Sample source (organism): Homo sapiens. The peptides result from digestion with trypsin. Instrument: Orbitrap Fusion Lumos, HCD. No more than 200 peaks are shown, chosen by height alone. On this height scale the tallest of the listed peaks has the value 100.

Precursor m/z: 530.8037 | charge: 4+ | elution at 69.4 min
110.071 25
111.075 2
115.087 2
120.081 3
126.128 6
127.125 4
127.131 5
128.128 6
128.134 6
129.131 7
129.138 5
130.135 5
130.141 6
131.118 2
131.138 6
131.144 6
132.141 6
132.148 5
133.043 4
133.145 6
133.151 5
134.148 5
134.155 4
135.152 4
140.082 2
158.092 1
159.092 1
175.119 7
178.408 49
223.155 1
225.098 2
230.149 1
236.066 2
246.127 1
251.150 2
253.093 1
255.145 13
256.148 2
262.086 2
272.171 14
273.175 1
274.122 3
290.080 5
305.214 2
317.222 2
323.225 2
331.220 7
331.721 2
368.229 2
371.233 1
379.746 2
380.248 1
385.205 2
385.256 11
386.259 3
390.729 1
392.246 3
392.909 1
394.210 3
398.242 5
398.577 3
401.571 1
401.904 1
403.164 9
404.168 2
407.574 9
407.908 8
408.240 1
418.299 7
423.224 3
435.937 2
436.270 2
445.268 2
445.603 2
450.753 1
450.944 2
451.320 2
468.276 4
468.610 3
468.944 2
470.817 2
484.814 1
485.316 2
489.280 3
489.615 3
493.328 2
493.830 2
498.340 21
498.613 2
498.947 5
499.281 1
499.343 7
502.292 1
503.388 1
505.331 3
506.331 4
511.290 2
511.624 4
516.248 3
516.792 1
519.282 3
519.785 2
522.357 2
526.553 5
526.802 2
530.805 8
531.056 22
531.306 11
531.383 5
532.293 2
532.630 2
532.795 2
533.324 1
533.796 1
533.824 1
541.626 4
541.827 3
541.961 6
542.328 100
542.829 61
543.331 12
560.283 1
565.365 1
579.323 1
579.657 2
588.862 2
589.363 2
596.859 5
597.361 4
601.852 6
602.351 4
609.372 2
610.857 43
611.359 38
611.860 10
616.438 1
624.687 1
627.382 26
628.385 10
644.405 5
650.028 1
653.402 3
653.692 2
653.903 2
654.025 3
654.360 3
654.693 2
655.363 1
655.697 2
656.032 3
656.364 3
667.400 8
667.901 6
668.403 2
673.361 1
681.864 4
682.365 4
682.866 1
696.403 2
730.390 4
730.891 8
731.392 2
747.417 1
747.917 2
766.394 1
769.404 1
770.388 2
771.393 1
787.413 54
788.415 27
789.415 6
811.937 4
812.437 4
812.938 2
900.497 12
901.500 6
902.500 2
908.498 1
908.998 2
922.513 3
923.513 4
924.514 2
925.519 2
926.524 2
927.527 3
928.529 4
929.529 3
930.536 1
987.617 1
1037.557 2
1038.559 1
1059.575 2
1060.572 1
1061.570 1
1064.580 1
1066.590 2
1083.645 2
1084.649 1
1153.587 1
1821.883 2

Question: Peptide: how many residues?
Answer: Its length is 15 residues.

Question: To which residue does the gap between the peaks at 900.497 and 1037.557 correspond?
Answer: The step is 137.060; histidine (H) has residue mass 137.059 and matches it.

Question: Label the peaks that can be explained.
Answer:
| m/z | ion |
|---|---|
| 175.119 | y(1) +R |
| 272.171 | y(2) +P |
| 385.256 | y(3) +L |
| 498.340 | y(4) +L |
| 627.382 | y(5) +E |
| 787.413 | y(6) +C[Carbamidomethyl] |
| 394.210 | y(6)^2 |
| 900.497 | y(7) +L |
| 450.753 | y(7)^2 |
| 1037.557 | y(8) +H |
| 519.282 | y(8)^2 |
| 681.864 | y(11)^2 +PID |
| 730.390 | y(12)^2 +P |
| 392.246 | b(1) +[TMTpro]-S |
| 505.331 | b(2) +L |
| 331.220 | b(3)^2 +R |
| 379.746 | b(4)^2 +P |
| 484.814 | b(6)^2 +PI |
| 1083.645 | b(7) +D |
| 542.328 | b(7)^2 |
| 610.857 | b(8)^2 +H |
| 407.574 | b(8)^3 |
| 667.400 | b(9)^2 +L |
| 445.268 | b(9)^3 |
| 747.417 | b(10)^2 +C[Carbamidomethyl] |
| 498.613 | b(10)^3 |
| 811.937 | b(11)^2 +E |
| 541.626 | b(11)^3 |
| 579.323 | b(12)^3 +L |
| 158.092 | y(1)-NH3 |
| 255.145 | y(2)-NH3 |
| 368.229 | y(3)-NH3 |
| 609.372 | y(5)-H2O |
| 769.404 | y(6)-H2O |
| 770.388 | y(6)-NH3 |
| 385.205 | y(6)-H2O^2 |
| 644.405 | b(3)-NH3 |
| 371.233 | b(4)-NH3^2 |
| 533.324 | b(7)-H2O^2 |
| 601.852 | b(8)-H2O^2 |
| 526.553 | precursor-NH3^4 |
| 530.805 | precursor^4 |
| 223.155 | HL-CO internal |
| 225.098 | DH-CO internal |
| 246.127 | LC[Carbamidomethyl]-CO internal |
| 251.150 | HL internal |
| 253.093 | DH internal |
| 262.086 | C[Carbamidomethyl]E-CO internal |
| 274.122 | LC[Carbamidomethyl] internal |
| 290.080 | C[Carbamidomethyl]E internal |
| 403.164 | LC[Carbamidomethyl]E internal |
| 423.224 | PPID internal |
| 516.248 | LC[Carbamidomethyl]EL internal |
| 560.283 | PPIDH internal |
| 110.071 | imm H |
| 133.043 | imm C(cam) |
| 305.214 | intact tag |
| 126.128 | reporter ion |
| 127.125 | reporter ion |
| 127.131 | reporter ion |
| 128.128 | reporter ion |
| 128.134 | reporter ion |
| 129.131 | reporter ion |
| 129.138 | reporter ion |
| 130.135 | reporter ion |
| 130.141 | reporter ion |
| 131.138 | reporter ion |
| 131.144 | reporter ion |
| 132.141 | reporter ion |
| 132.148 | reporter ion |
| 133.145 | reporter ion |
| 133.151 | reporter ion |
| 134.148 | reporter ion |
| 134.155 | reporter ion |
| 135.152 | reporter ion |
| 111.075 | imm H M+1 |
| 256.148 | y(2)-NH3 M+1 |
| 273.175 | y(2) M+1 |
| 331.721 | b(3)^2 M+1 |
| 380.248 | b(4)^2 M+1 |
| 386.259 | y(3) M+1 |
| 404.168 | LC[Carbamidomethyl]E internal M+1 |
| 407.908 | b(8)^3 M+1 |
| 408.240 | b(8)^3 M+2 |
| 445.603 | b(9)^3 M+1 |
| 519.785 | y(8)^2 M+1 |
| 526.802 | precursor-NH3^4 M+1 |
| 533.824 | b(7)-H2O^2 M+1 |
| 541.961 | b(11)^3 M+1 |
| 542.829 | b(7)^2 M+1 |
| 543.331 | b(7)^2 M+2 |
| 579.657 | b(12)^3 M+1 |
| 602.351 | b(8)-H2O^2 M+1 |
| 611.359 | b(8)^2 M+1 |
| 611.860 | b(8)^2 M+2 |
| 628.385 | y(5) M+1 |
| 667.901 | b(9)^2 M+1 |
| 668.403 | b(9)^2 M+2 |
| 682.365 | y(11)^2 M+1 |
| 682.866 | y(11)^2 M+2 |
| 730.891 | y(12)^2 M+1 |
| 731.392 | y(12)^2 M+2 |
| 747.917 | b(10)^2 M+1 |
| 771.393 | y(6)-NH3 M+1 |
| 788.415 | y(6) M+1 |
| 789.415 | y(6) M+2 |
| 812.437 | b(11)^2 M+1 |
| 812.938 | b(11)^2 M+2 |
| 901.500 | y(7) M+1 |
| 902.500 | y(7) M+2 |
| 1038.559 | y(8) M+1 |
| 1084.649 | b(7) M+1 |

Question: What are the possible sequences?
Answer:
1. [TMTpro]-SLRPPIDHLC[Carbamidomethyl]ELLPR (confident)

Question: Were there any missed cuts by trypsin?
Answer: None.

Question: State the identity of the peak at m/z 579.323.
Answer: m/z 579.323 is due to b(12)^3, that is, the first 12 residues (SLRPPIDHLCEL), charge 3+.